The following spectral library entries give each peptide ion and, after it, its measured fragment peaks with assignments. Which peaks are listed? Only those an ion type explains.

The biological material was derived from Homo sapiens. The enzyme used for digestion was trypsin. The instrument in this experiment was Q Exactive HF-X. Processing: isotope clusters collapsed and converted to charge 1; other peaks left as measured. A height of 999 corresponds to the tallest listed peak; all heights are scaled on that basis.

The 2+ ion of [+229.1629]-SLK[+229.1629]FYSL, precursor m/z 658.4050
[120.081, 142] immonium F
[136.076, 113] immonium Y
[230.171, 999] intact tag
[289.208, 52] a1
[317.203, 173] b1
[402.292, 58] a2
[759.552, 64] a3
[787.547, 166] b3
[886.526, 51] y5
[906.620, 185] a4
[934.616, 190] b4
[999.609, 44] y6
[1069.685, 231] a5
[1097.679, 145] b5
[1156.719, 60] a6
[1184.712, 78] b6
[1315.806, 532] prec
Estimated confidence: 0.98

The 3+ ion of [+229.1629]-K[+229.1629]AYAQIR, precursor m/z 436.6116
[101.071, 103] immonium Q
[112.087, 87] immonium R-NH3
[136.076, 119] immonium Y
[158.093, 169] y1-NH3
[175.119, 552] y1
[230.171, 612] intact tag
[271.177, 81] y2-NH3
[288.204, 43] y2
[416.260, 41] y3
[487.300, 93] y4
[559.435, 180] a1
[587.430, 107] b1
[630.472, 97] a2
[650.363, 59] y5
[658.467, 199] b2
[721.401, 167] y6
[793.535, 193] a3
[821.531, 453] b3
[864.573, 171] a4
[892.568, 464] b4
[992.632, 230] a5
[1020.627, 409] b5
[1307.823, 999] prec
Estimated confidence: 0.99